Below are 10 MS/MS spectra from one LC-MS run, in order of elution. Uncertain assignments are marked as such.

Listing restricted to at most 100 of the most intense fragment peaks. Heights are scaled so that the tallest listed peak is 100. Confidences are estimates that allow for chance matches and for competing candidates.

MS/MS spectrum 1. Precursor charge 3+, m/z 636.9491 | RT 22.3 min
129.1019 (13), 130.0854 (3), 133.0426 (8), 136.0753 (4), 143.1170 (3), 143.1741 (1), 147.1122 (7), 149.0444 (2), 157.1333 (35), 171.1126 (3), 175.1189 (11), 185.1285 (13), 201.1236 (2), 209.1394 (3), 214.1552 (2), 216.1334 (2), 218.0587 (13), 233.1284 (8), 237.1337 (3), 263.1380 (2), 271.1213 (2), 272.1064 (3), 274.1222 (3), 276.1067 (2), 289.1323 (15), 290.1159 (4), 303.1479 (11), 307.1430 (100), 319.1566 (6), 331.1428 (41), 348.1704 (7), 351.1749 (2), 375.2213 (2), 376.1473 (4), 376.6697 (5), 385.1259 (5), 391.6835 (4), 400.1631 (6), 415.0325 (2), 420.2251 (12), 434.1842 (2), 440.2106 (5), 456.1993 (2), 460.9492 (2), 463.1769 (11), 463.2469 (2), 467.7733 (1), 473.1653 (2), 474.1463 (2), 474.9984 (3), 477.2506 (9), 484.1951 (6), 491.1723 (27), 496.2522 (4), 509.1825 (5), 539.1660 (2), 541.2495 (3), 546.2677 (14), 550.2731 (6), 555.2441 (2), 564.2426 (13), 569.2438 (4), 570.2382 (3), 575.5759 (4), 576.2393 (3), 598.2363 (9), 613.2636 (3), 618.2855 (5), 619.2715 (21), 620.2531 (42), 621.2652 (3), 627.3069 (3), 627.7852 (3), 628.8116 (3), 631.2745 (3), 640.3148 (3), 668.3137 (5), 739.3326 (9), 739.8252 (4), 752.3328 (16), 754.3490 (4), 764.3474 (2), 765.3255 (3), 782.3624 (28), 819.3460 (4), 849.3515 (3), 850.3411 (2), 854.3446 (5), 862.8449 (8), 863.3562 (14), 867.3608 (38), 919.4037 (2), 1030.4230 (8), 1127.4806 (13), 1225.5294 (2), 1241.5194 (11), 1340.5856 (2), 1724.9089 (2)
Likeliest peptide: ALSC(cam)HVNPYDDSSC(cam)KR
How sure: 75%
Next best: none in contention
Peaks accounted for: 867.3608 -> y7+; 157.1333 -> a2+; 782.3624 -> b7+; 752.3328 -> y6+; 564.2426 -> y9++; 1127.4806 -> y9+; 185.1285 -> b2+; 1241.5194 -> y10+; 175.1189 -> y1+; 739.3326 -> y12++; 862.8449 -> y14++; 133.0426 -> imm C(cam); 1030.4230 -> y8+; 319.1566 -> y5++; 484.1951 -> int SC(cam)HV; 550.2731 -> y4+; 376.6697 -> y6++; 668.3137 -> b6+; 854.3446 -> y14-NH3++; 440.2106 -> b8++; 385.1259 -> int SC(cam)H; 575.5759 -> y14+++; 376.1473 -> int PYD; 391.6835 -> b7++; 136.0753 -> imm Y; 819.3460 -> y13++; 569.2438 -> b5+; 849.3515 -> y7-H2O+; 631.2745 -> precursor-NH3+++; 765.3255 -> b7-NH3+; 621.2652 -> y10++; 463.2469 -> y3+; 850.3411 -> y7-NH3+; 434.1842 -> y7++; 919.4037 -> y15++; 764.3474 -> b7-H2O+; 351.1749 -> int HVN; 1340.5856 -> y11+; 555.2441 -> y9-H2O++

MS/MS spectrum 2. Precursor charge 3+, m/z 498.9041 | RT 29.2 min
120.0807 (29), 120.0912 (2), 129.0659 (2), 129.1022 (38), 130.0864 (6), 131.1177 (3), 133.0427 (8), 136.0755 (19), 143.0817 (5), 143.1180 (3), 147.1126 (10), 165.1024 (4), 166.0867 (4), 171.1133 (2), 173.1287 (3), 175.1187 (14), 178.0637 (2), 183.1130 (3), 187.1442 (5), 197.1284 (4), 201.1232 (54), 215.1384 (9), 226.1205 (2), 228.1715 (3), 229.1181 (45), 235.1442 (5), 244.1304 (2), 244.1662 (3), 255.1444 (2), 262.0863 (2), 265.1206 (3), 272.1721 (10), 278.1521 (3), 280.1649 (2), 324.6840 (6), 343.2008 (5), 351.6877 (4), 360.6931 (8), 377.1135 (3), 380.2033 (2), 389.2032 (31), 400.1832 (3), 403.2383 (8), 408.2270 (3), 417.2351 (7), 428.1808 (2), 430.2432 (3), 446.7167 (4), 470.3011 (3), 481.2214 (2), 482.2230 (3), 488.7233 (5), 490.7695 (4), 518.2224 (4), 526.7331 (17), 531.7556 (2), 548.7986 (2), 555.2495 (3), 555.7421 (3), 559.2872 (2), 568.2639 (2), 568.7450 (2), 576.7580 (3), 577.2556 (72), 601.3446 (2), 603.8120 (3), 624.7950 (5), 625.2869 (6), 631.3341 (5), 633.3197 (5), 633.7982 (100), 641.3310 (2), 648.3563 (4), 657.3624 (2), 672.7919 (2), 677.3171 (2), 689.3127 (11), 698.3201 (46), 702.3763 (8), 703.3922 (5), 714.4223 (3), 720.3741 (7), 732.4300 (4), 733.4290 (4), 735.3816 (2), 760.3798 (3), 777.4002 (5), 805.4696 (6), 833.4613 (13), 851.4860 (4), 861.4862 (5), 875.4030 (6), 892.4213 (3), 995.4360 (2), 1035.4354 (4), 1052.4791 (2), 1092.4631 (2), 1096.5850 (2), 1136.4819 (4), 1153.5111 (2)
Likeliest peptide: VEITC(cam)N(deam)EGYRPR
How sure: 99%
Next best: none in contention
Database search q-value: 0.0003
Peaks accounted for: 633.7982 -> y10++; 577.2556 -> y9++; 201.1232 -> a2+; 698.3201 -> y11++; 229.1181 -> b2+; 389.2032 -> y6++; 136.0755 -> imm Y; 526.7331 -> y8++; 175.1187 -> y1+; 689.3127 -> y11-H2O++; 272.1721 -> y2+; 215.1384 -> int IT; 133.0427 -> imm C(cam); 625.2869 -> y10-NH3++; 324.6840 -> y5++; 875.4030 -> y7-NH3+; 631.3341 -> y5-NH3+; 187.1442 -> int IT-CO; 624.7950 -> y10-H2O++; 777.4002 -> y6+; 1136.4819 -> y9-NH3+; 197.1284 -> int IT-H2O; 648.3563 -> y5+; 1035.4354 -> y8-NH3+; 446.7167 -> y7++; 518.2224 -> y8-NH3++; 377.1135 -> int TC(cam)N(deam); 760.3798 -> y6-NH3+; 892.4213 -> y7+; 255.1444 -> y2-NH3+; 568.7450 -> y9-NH3++; 1153.5111 -> y9+; 262.0863 -> int TC(cam)

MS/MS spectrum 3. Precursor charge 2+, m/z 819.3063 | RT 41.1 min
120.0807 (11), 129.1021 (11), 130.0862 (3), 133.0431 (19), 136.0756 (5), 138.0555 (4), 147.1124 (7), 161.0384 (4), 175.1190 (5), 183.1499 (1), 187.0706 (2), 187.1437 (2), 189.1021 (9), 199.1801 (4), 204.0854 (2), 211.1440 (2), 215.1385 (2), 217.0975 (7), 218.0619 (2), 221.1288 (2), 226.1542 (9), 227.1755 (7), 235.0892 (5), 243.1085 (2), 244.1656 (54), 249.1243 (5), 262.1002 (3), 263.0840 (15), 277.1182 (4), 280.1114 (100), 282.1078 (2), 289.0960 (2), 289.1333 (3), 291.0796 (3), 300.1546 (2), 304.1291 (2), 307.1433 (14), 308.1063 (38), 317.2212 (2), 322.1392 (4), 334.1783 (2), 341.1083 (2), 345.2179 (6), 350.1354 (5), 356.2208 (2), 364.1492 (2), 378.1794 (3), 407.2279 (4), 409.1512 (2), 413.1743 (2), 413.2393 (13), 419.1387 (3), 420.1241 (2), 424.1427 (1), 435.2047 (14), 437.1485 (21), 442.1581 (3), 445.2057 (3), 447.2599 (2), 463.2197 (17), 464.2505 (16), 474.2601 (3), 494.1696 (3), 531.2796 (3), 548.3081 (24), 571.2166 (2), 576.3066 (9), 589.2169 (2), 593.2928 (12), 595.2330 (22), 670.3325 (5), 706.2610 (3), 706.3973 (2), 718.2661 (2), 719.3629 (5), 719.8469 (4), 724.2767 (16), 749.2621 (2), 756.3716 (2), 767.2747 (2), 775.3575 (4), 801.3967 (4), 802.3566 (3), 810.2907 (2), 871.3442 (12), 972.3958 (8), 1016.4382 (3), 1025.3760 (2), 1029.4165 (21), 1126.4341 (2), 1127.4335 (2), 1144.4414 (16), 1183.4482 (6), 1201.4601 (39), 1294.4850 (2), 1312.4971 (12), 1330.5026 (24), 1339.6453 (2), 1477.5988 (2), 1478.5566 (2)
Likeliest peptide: C(cam)FEGN(deam)GTFEC(cam)GAC(cam)K
How sure: 99%
Next best: none in contention
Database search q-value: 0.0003
Peaks accounted for: 280.1114 -> a2+; 1201.4601 -> y11+; 308.1063 -> b2+; 1330.5026 -> y12+; 595.2330 -> y5+; 1029.4165 -> y9+; 437.1485 -> b3+; 133.0431 -> a1+; 1144.4414 -> y10+; 724.2767 -> y6+; 435.2047 -> y4+; 307.1433 -> y2+; 1312.4971 -> y12-H2O+; 871.3442 -> y7+; 120.0807 -> imm F; 129.1021 -> y1-H2O+; 972.3958 -> y8+; 147.1124 -> y1+; 1183.4482 -> y11-H2O+; 249.1243 -> int TF; 277.1182 -> int FE; 378.1794 -> y3+; 130.0862 -> y1-NH3+; 494.1696 -> b4+; 706.2610 -> y6-H2O+; 419.1387 -> b3-H2O+; 289.1333 -> y2-H2O+; 749.2621 -> b7-H2O+; 1127.4335 -> y10-H2O+ iso1; 221.1288 -> int TF-CO; 767.2747 -> b7+; 187.0706 -> int EG; 289.0960 -> int C(cam)GA; 1126.4341 -> y10-H2O+; 409.1512 -> a3+; 1025.3760 -> b9-H2O+

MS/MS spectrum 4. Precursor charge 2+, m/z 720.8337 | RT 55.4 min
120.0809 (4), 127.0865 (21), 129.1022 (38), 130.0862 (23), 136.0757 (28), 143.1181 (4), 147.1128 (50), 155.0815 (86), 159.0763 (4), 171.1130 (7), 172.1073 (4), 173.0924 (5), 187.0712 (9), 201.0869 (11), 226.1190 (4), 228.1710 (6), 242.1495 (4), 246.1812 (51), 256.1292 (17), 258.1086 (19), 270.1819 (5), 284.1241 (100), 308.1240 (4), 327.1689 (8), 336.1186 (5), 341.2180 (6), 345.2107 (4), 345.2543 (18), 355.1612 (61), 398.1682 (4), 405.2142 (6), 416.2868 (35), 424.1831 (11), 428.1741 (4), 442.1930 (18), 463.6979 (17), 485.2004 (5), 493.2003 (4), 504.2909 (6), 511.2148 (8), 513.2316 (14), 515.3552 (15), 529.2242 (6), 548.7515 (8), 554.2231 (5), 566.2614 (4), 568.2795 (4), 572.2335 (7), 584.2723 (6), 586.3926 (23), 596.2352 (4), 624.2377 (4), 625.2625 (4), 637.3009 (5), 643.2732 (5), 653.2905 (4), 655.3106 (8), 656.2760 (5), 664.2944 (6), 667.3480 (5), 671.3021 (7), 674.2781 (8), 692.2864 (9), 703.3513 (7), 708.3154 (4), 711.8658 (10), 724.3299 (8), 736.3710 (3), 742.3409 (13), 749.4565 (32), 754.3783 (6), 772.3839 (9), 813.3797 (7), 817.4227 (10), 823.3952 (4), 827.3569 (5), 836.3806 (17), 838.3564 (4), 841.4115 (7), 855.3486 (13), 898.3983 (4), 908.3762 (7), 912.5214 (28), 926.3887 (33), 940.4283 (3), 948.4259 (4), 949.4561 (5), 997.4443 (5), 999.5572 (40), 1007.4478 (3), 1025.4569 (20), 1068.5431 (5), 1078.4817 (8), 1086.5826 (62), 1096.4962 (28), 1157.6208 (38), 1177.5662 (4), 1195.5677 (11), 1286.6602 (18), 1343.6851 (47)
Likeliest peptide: not identified

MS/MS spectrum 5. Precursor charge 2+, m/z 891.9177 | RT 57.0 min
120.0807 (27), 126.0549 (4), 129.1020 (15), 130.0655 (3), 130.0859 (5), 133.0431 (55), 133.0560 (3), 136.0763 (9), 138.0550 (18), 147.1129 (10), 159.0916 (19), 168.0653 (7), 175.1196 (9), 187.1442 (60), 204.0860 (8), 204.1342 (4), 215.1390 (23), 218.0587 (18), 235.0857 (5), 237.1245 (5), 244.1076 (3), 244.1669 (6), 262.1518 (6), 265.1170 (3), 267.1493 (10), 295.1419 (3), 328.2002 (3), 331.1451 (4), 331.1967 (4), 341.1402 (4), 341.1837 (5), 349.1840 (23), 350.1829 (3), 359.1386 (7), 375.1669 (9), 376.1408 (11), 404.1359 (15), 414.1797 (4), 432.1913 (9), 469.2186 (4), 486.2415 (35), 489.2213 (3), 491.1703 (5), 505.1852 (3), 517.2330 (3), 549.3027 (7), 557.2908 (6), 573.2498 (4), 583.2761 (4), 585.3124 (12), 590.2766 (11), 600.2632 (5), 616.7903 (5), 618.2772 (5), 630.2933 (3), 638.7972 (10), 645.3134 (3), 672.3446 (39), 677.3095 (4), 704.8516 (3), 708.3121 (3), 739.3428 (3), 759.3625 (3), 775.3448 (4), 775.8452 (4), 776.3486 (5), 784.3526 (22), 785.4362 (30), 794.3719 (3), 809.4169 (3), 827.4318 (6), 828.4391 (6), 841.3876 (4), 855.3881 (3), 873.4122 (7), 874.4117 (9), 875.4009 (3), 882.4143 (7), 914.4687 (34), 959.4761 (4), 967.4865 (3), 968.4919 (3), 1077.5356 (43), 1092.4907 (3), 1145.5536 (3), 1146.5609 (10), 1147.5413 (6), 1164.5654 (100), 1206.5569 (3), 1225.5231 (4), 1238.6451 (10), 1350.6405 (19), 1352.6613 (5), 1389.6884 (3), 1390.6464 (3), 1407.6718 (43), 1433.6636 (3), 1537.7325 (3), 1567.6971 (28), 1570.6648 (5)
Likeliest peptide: TLC(cam)GWSYELSVHSSR with an M+1 precursor
How sure: 99%
Next best: none in contention
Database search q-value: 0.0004
Peaks accounted for: 1164.5654 -> y10+; 187.1442 -> a2+; 133.0431 -> imm C(cam); 1077.5356 -> y9+; 1407.6718 -> y12+; 672.3446 -> y6+; 486.2415 -> y4+; 914.4687 -> y8+; 785.4362 -> y7+; 1567.6971 -> y13+; 349.1840 -> y3+; 215.1390 -> b2+; 784.3526 -> y13++; 1350.6405 -> y11+; 159.0916 -> imm W; 218.0587 -> int C(cam)G; 585.3124 -> y5+; 590.2766 -> a5+; 1146.5609 -> y10-H2O+; 175.1196 -> y1+; 375.1669 -> b3+; 136.0763 -> imm Y; 432.1913 -> b4+; 882.4143 -> precursor-H2O++; 1147.5413 -> y10-NH3+; 262.1518 -> y2+; 776.3486 -> y13-NH3++ iso1; 600.2632 -> b5-H2O+; 618.2772 -> b5+; 491.1703 -> int C(cam)GWS; 775.8452 -> y13-NH3++; 414.1797 -> b4-H2O+; 331.1451 -> int LC(cam)G; 775.3448 -> y13-H2O++; 469.2186 -> y4-NH3+; 1390.6464 -> y12-NH3+; 1433.6636 -> b12+; 244.1076 -> int GW; 1092.4907 -> b9-H2O+

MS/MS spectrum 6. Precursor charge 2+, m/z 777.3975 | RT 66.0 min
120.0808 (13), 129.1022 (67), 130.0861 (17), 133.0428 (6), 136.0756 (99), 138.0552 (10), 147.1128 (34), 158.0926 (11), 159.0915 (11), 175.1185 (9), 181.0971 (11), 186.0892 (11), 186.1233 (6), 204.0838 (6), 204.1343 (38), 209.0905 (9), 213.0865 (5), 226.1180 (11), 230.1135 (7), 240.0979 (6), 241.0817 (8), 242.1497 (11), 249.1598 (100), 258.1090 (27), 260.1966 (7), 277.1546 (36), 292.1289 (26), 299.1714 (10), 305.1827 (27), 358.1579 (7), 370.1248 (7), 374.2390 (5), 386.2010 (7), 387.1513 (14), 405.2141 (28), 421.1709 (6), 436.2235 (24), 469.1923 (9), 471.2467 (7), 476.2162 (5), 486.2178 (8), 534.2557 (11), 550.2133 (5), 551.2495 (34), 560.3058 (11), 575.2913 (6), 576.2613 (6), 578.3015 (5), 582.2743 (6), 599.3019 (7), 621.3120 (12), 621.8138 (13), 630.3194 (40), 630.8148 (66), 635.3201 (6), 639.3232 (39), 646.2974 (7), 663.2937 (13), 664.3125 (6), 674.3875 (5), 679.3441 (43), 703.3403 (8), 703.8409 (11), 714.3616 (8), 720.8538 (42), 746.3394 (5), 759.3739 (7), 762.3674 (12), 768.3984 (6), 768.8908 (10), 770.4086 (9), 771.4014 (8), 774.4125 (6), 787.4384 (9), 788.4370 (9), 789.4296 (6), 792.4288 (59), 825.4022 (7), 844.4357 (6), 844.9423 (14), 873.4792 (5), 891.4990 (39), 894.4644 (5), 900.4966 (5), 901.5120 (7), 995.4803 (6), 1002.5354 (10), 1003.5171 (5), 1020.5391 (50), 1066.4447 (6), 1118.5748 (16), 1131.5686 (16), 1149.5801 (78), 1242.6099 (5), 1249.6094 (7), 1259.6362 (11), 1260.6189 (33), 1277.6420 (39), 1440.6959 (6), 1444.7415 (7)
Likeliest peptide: LYQEEVLKDMTGK
How sure: 99%
Next best: none in contention
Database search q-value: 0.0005
Peaks accounted for: 249.1598 -> a2+; 136.0756 -> imm Y; 1149.5801 -> y10+; 129.1022 -> y1-H2O+; 630.8148 -> y11-NH3++; 792.4288 -> y7+; 1020.5391 -> y9+; 679.3441 -> y6+; 720.8538 -> y12++; 630.3194 -> y11-H2O++; 1277.6420 -> y11+; 639.3232 -> y11++; 891.4990 -> y8+; 204.1343 -> y2+; 277.1546 -> b2+; 551.2495 -> y5+; 147.1128 -> y1+; 1260.6189 -> y11-NH3+; 405.2141 -> b3+; 258.1090 -> int QE; 305.1827 -> y3+; 292.1289 -> int YQ; 436.2235 -> y4+; 130.0861 -> y1-NH3+; 1118.5748 -> b9+; 1131.5686 -> y10-H2O+; 387.1513 -> int QEE; 663.2937 -> b5+; 762.3674 -> b6+; 534.2557 -> b4+; 1259.6362 -> y11-H2O+; 768.8908 -> precursor-NH3++; 1002.5354 -> y9-H2O+; 486.2178 -> int QEEV; 358.1579 -> int EEV; 1249.6094 -> b10+; 471.2467 -> int EEVL; 230.1135 -> int QE-CO; 186.1233 -> y2-H2O+; 421.1709 -> int YQE; 575.2913 -> y10++; 774.4125 -> y7-H2O+; 240.0979 -> int QE-H2O; 1440.6959 -> y12+; 768.3984 -> precursor-H2O++; 550.2133 -> int YQEE; 1003.5171 -> y9-NH3+; 476.2162 -> int KDMT; 873.4792 -> y8-H2O+

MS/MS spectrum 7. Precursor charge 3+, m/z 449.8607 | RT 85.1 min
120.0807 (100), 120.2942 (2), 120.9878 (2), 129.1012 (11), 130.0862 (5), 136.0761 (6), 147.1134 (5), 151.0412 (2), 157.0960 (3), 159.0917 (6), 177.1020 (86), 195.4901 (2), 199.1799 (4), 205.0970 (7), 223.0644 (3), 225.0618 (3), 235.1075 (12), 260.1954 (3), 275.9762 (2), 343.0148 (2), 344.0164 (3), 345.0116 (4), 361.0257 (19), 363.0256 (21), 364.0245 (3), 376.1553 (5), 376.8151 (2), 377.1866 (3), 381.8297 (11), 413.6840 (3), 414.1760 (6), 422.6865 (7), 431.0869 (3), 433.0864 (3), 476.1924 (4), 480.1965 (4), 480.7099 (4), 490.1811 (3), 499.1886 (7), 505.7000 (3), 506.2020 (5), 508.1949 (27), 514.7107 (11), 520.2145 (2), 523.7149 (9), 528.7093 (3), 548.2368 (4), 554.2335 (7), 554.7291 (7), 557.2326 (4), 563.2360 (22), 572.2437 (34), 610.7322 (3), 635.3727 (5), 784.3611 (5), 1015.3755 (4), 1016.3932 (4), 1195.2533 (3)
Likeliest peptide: GFPSDWSLSWK with a calcium ion in place of two protons (+37.947 Da); the site is not settled
How sure: 90%
Next best: none in contention
Peaks accounted for: 120.0807 -> imm F; 177.1020 -> a2+; 572.2437 -> y9++; 563.2360 -> y9-H2O++; 514.7107 -> y8-H2O++; 129.1012 -> y1-H2O+; 381.8297 -> y9+++; 523.7149 -> y8++; 205.0970 -> b2+; 159.0917 -> imm W; 130.0862 -> y1-NH3+; 147.1134 -> y1+; 1015.3755 -> b9+; 480.1965 -> y7++

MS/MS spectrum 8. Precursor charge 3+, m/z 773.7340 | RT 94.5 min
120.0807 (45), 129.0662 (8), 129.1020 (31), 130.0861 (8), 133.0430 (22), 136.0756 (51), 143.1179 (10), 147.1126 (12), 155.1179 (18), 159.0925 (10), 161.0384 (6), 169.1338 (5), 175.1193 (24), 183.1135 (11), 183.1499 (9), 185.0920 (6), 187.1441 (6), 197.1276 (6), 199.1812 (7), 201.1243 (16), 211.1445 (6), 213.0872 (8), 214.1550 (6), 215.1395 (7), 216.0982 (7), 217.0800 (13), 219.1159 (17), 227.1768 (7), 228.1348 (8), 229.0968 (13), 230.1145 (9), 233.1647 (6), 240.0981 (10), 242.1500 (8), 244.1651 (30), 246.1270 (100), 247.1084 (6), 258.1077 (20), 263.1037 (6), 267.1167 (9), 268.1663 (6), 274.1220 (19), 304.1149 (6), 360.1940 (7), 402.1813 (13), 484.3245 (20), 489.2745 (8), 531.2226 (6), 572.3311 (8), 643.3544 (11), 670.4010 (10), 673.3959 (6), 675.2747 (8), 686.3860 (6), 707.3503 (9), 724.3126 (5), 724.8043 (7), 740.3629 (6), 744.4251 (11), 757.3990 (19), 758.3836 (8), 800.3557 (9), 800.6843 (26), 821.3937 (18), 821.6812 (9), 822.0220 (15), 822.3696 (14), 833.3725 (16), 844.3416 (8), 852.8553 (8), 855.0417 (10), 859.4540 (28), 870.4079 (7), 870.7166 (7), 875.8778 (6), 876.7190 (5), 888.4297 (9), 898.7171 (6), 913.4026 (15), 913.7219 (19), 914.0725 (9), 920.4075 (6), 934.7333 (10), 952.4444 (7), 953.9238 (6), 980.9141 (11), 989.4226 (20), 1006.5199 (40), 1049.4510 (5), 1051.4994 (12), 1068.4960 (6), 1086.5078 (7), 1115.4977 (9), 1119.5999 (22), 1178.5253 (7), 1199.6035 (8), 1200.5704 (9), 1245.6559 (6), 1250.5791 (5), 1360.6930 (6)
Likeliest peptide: TDSPLGSVQSNIIFDATNTLPK with an M+1 precursor
How sure: 99%
Next best: none in contention
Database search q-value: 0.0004
Peaks accounted for: 120.0807 -> imm F; 1006.5199 -> y9+; 129.1020 -> y1-H2O+; 244.1651 -> y2+; 859.4540 -> y8+; 1119.5999 -> y10+; 217.0800 -> b2+; 147.1126 -> y1+; 744.4251 -> y7+; 130.0861 -> y1-NH3+; 1199.6035 -> b12+; 572.3311 -> y5+; 1086.5078 -> b11+; 673.3959 -> y6+; 304.1149 -> b3+; 1068.4960 -> b11-H2O+

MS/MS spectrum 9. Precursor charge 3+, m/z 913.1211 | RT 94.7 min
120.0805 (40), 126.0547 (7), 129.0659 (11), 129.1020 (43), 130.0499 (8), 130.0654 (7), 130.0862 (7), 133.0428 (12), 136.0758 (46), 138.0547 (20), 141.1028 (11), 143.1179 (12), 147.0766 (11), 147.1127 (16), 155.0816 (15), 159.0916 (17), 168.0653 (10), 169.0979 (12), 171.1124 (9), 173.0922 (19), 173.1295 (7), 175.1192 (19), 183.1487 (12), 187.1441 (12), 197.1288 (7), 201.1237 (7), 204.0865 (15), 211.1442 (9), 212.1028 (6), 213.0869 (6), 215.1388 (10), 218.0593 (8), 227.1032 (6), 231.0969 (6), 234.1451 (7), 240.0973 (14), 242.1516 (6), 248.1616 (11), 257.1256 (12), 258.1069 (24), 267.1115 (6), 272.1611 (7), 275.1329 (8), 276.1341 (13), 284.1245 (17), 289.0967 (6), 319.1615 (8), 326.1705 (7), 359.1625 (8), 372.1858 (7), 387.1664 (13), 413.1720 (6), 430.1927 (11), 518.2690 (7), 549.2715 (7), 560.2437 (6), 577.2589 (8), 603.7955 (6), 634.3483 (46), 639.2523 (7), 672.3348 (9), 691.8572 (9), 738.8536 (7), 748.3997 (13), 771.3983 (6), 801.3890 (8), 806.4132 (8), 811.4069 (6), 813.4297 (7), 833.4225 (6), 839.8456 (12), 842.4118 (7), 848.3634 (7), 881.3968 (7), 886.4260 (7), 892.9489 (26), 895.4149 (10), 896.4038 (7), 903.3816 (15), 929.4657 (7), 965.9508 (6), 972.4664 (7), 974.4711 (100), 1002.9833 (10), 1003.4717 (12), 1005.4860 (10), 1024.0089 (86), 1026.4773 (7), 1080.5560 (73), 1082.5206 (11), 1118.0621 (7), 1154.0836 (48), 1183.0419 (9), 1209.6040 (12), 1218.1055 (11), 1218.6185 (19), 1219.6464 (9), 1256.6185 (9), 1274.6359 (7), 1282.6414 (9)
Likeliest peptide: ATEQFLVYC(cam)EIDSFGRGFTVIQR with an M+1 precursor
How sure: 99%
Next best: none in contention
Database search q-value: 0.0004
Peaks accounted for: 974.4711 -> y16++; 1024.0089 -> y17++; 1080.5560 -> y18++; 1154.0836 -> y19++; 634.3483 -> y11++; 136.0758 -> imm Y; 120.0805 -> imm F; 892.9489 -> y15++; 258.1069 -> int EQ; 175.1192 -> y1+; 173.0922 -> b2+; 284.1245 -> b3-H2O+; 155.0816 -> b2-H2O+; 240.0973 -> int EQ-H2O; 748.3997 -> y13++; 276.1341 -> int QF; 133.0428 -> imm C(cam); 1209.6040 -> y20-NH3++; 430.1927 -> b4+; 1218.1055 -> y20++; 1282.6414 -> y21++; 691.8572 -> y12++; 672.3348 -> b6-H2O+; 577.2589 -> b5+; 201.1237 -> int TV; 173.1295 -> int TV-CO; 231.0969 -> int TE; 213.0869 -> int TE-H2O; 771.3983 -> b7-H2O+; 413.1720 -> b4-NH3+; 965.9508 -> y16-NH3++; 242.1516 -> int IQ; 560.2437 -> b5-NH3+

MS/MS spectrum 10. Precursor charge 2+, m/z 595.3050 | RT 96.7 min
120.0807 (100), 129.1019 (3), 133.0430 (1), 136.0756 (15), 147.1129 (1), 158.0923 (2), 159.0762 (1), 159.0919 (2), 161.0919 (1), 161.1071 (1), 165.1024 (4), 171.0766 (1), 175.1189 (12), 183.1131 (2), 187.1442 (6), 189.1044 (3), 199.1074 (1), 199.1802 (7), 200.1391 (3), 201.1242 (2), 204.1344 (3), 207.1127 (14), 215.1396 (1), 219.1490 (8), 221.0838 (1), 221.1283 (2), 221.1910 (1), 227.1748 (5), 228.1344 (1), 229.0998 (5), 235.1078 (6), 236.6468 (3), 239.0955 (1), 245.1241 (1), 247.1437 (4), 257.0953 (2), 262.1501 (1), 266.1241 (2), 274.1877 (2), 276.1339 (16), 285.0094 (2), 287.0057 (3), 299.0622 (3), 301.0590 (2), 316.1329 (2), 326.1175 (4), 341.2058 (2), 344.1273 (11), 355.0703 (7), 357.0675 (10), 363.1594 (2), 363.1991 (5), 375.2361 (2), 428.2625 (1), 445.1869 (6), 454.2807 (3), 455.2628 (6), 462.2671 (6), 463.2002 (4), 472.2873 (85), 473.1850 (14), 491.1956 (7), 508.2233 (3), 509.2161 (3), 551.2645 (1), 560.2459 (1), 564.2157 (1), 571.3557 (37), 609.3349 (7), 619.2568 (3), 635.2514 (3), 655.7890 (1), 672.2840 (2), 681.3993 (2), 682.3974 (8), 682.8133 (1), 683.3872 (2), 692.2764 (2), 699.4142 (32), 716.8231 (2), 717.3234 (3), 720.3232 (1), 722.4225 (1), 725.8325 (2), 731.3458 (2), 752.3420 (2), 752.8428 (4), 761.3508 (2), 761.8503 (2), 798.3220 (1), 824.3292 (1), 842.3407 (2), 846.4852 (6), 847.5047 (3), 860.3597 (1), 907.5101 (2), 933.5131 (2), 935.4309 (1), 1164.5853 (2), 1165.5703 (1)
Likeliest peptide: C(pyrocam)LSFQVPTVR
How sure: 75%
Next best: none in contention
Peaks accounted for: 120.0807 -> imm F; 472.2873 -> y4+; 571.3557 -> y5+; 699.4142 -> y6+; 276.1339 -> int FQ; 473.1850 -> b4-H2O+; 207.1127 -> int SF-CO; 175.1189 -> y1+; 344.1273 -> b3+; 491.1956 -> b4+; 235.1078 -> int SF; 455.2628 -> y4-NH3+; 846.4852 -> y7+; 229.0998 -> a2+; 463.2002 -> a4+; 326.1175 -> b3-H2O+; 454.2807 -> y4-H2O+; 200.1391 -> int QV-CO; 619.2568 -> b5+; 257.0953 -> b2+; 933.5131 -> y8+; 681.3993 -> y6-H2O+; 341.2058 -> y6-H2O++; 316.1329 -> a3+; 183.1131 -> int LS-H2O; 201.1242 -> int LS; 375.2361 -> y3+; 158.0923 -> y1-NH3+; 274.1877 -> y2+; 228.1344 -> int QV; 199.1074 -> int PT

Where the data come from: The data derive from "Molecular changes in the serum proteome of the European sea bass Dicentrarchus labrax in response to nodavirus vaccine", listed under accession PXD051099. Sample source (organism): Dicentrarchus labrax. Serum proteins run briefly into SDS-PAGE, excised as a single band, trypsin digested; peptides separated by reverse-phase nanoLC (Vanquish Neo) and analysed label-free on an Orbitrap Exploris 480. Protease for the digest: trypsin. Acquired on Orbitrap Exploris 480.